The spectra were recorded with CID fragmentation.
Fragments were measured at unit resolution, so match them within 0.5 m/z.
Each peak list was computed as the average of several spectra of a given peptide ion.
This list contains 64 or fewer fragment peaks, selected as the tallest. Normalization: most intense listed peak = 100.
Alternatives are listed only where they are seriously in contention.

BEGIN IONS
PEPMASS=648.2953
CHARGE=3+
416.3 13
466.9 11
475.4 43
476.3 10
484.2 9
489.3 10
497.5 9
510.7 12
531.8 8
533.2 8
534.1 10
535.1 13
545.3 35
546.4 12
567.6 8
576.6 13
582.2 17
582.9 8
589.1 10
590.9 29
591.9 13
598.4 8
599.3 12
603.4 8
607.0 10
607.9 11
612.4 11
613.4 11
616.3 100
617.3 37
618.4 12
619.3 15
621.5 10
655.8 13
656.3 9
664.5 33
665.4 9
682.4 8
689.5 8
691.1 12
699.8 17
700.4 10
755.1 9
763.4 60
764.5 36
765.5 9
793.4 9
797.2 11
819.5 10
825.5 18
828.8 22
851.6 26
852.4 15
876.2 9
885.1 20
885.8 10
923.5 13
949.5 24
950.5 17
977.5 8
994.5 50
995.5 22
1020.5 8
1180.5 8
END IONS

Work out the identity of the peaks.
416.3: y3+ +QLR; 545.3: y4+ +E; 616.3: y5+ +A; 763.4: y6+ +M[+15.9949]; 949.5: y7+ +W; 475.4: y7++; 1020.5: y8+ +A; 510.7: y8++; 603.4: y10++ +NA; 851.6: y14++; 923.5: b8+; 994.5: b9+ +A; 1180.5: b10+ +W; 590.9: b10++; 664.5: b11++ +M[+15.9949]; 699.8: b12++ +A; 885.1: b15++ +EQL; 598.4: y5-H2O+; 599.3: y5-NH3+; 977.5: b9-NH3+; 819.5: b14-H2O++; 617.3: y5+ isotope; 950.5: y7+ isotope; 995.5: b9+ isotope

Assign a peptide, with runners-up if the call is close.
LQEDHDNAAWM[+15.9949]AEQLR
How sure: 0.99